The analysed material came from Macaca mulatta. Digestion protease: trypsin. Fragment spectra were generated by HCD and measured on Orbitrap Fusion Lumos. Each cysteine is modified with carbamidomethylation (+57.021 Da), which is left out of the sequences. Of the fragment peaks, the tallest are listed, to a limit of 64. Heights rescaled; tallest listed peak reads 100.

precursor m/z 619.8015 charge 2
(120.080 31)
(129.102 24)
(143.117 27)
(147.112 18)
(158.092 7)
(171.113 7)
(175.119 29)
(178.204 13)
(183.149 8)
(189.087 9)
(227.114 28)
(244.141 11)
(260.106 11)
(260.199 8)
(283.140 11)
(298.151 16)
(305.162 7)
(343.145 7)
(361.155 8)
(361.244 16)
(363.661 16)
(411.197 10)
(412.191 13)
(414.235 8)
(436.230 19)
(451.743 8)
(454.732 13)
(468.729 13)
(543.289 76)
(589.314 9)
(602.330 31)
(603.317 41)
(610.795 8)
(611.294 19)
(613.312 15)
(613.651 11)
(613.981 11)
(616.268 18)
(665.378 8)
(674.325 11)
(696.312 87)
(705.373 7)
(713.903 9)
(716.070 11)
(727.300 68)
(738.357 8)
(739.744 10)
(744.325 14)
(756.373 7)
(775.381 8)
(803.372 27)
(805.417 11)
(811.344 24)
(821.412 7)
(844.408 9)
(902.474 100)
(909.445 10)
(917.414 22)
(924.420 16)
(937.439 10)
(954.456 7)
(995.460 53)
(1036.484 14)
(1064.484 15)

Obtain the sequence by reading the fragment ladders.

The precursor at m/z 619.8015 with charge 2+ has a neutral mass of 1237.588 Da.

y ladder, read from the C-terminal end, beginning with water plus a proton (19.018):
y1 175.119: +156.101 = R
y3 436.230: +261.111 = a gap that fits F + N (order open)
y5 696.312: +260.082 = a gap that fits E + M (order open)
y6 811.344: +115.032 = D
y7 924.420: +113.076 = L/I
y8 995.460: +71.040 = A
Between the last y ion and the whole peptide (MH+): 243.14 = a gap that fits D + K, or R + S (order open)

From the N-terminus, the b series, with one proton (1.007) as its origin:
b2 244.141: +243.134 = a gap that fits D + K, or R + S (order open)
b? 543.289: +299.148 = a gap that fits L/I + W (order open)
b? 674.325: +131.036 = M
b? 803.372: +129.047 = E
b? 917.414: +114.042 = N
b? 1064.484: +147.070 = F
Difference between MH+ less water and the last b ion: 156.10 = R

From these steps alone: {243.134}ALDMENFR. Mass does not tell L from I, so L stands for either.

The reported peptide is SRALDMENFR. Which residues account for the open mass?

Gap 243.134 -> SR (243.133)
The whole peptide comes to 1237.587 Da, against 1237.588 measured.

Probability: 0.99
Annotation:
  696.312 y5
  543.289 b5
  995.460 y8
  120.080 Imm-F
  175.119 y1
  227.114 b2-NH3
  803.372 b7
  811.344 y6
  917.414 b8
  436.230 y3
  611.294 prec-NH3^2
  298.151 b3-NH3
  924.420 y7
  1064.484 b9
  1036.484 a9
  244.141 b2
  674.325 b6
  775.381 a7
  610.795 prec-H2O^2
  305.162 y2-NH3
  158.092 y1-NH3